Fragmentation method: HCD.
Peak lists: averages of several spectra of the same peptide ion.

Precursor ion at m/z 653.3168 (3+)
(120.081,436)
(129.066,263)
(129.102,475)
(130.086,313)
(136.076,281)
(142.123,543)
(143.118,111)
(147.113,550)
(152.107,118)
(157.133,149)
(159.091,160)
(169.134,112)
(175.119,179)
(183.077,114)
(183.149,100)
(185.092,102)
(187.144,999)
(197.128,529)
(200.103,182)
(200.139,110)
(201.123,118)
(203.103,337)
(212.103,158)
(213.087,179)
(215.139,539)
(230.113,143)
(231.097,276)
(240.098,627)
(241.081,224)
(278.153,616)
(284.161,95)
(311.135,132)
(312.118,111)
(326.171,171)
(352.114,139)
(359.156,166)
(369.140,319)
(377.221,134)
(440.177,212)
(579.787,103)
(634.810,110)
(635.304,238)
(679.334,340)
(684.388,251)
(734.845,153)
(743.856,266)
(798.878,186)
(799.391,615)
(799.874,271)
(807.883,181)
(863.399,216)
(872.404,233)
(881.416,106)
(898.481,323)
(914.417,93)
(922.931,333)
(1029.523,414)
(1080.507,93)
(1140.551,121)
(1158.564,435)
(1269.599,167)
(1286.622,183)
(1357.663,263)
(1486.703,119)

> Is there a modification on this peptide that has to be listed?
Yes, it bears carbamidomethylation on H12.

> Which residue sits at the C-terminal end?
K, lysine.

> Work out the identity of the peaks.
- 187.144: a2
- 278.153: y2
- 147.113: y1
- 215.139: b2
- 197.128: b2-H2O
- 129.102: y1-H2O
- 1158.564: y9
- 1029.523: y8
- 679.334: y11 2+
- 203.103: internal TE-CO
- 922.931: y15 2+
- 898.481: y7
- 130.086: y1-NH3
- 231.097: internal TE
- 743.856: y12 2+
- 1357.663: y11
- 684.388: y5
- 635.304: y10-NH3 2+
- 872.404: y14 2+
- 863.399: y14-H2O 2+
- 798.878: y13-H2O 2+
- 1286.622: y10
- 200.103: internal AQ
- 807.883: y13 2+
- 213.087: internal TE-H2O
- 326.171: b3-H2O
- 1269.599: y10-NH3
- 359.156: internal TEQ
- 377.221: y3
- 1140.551: y9-H2O
- 1486.703: y12
- 634.810: y10-H2O 2+
- 579.787: y9 2+
- 914.417: y15-NH3 2+

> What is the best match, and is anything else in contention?
ITEQEAQEMVDH[+57.0215]LVMK
Match confidence: 0.98